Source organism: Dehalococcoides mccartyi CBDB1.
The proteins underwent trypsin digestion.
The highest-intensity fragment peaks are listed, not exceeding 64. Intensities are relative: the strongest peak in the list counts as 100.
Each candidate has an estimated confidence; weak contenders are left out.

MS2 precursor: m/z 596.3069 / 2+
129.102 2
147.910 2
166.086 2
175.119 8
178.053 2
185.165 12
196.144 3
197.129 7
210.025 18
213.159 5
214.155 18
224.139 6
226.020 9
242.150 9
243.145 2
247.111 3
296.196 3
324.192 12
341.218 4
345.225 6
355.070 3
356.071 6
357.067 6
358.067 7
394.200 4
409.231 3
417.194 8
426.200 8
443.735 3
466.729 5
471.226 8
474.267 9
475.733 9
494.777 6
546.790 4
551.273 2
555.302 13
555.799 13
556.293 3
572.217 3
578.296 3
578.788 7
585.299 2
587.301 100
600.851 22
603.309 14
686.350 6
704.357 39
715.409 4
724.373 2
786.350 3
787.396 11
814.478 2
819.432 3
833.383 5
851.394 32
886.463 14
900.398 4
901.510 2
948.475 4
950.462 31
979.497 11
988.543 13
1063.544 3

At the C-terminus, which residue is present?
Arginine, R.

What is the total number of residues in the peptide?
A total of 10 residues.

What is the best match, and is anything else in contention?
#1 QLVM[Oxidation]TEEAVR | 99%

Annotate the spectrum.
587.301 [prec-H2O++], 704.357 [y6], 851.394 [y7], 950.462 [y8], 214.155 [a2], 886.463 [y8-CH4SO], 603.309 [y5], 185.165 [int(LV-CO)], 324.192 [b3-NH3], 787.396 [y7-CH4SO], 242.150 [b2], 474.267 [y4], 475.733 [y8++], 426.200 [y7++], 175.119 [y1], 417.194 [y7-H2O++], 471.226 [b4-NH3], 686.350 [y6-H2O], 345.225 [y3], 224.139 [b2-H2O], 466.729 [y8-H2O++], 213.159 [int(LV)], 833.383 [y7-H2O], 341.218 [b3], 394.200 [y7-CH4SO++], 247.111 [int(VM[Oxidation])], 1063.544 [y9], 443.735 [y8-CH4SO++], 585.299 [y5-H2O]

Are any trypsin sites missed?
None.